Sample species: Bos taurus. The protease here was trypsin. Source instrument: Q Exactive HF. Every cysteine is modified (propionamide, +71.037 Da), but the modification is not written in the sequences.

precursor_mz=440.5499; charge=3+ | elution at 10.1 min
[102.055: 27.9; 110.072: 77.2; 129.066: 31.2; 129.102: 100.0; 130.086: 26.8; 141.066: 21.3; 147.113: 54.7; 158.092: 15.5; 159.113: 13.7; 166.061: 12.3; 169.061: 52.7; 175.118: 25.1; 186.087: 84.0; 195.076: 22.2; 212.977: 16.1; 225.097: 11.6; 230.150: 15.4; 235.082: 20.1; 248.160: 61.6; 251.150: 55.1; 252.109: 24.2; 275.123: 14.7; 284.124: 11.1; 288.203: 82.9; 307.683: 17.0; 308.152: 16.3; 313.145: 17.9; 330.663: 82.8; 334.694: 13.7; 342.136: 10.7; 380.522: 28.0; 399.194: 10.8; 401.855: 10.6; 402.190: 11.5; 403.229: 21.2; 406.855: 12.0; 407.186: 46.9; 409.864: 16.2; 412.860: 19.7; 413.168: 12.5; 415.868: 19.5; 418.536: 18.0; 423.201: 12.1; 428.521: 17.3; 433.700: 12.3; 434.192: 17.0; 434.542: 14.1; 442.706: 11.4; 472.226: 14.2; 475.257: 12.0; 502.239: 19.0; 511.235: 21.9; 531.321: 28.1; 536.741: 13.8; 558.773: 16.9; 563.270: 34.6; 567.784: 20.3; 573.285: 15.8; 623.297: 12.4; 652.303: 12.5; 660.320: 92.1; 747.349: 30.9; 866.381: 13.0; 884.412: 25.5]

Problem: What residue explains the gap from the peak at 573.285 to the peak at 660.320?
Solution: The spacing comes out at 87.035. That corresponds to serine (S), residue mass 87.032.

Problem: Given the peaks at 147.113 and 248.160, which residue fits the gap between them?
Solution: A gap of 101.047 fits threonine (T), residue mass 101.048.

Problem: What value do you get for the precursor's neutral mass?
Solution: Evaluating 3 × (m/z − 1.00728) gives 1318.628 Da.

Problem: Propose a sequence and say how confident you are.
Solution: GQLHHSPGEETK (99%)

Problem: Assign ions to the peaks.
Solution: E immonium (102.055), H immonium (110.072), y1-H2O (129.102), y1-NH3 (130.086), y1 (147.113), a2 (158.092), b2-NH3 (169.061), b2 (186.087), int HS (225.097), y2-H2O (230.150), y2 (248.160), int LH (251.150), int HH (275.123), int PGE (284.124), b6 2+ (330.663), b8-NH3 2+ (399.194), int PGEE (413.168), y8-H2O 2+ (433.700), y8-NH3 2+ (434.192), prec-H2O 3+ (434.542), y8 2+ (442.706), b9 2+ (472.226), y9-H2O 2+ (502.239), y9 2+ (511.235), b10 2+ (536.741), y10-H2O 2+ (558.773), y5 (563.270), y10 2+ (567.784), b5 (573.285), y11-NH3 2+ (623.297), b6 (660.320), y7 (747.349), y8 (884.412)

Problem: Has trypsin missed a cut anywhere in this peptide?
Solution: No.

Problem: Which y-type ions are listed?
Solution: y1, y2, y5, y7, y8, y9 and y10.

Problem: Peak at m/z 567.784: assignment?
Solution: m/z: 567.784 | Ion: y10 2+ | Description: the last 10 residues (LHHSPGEETK), charge 2+

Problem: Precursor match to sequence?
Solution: +1.0 ppm, based on a calculated m/z of 440.5495.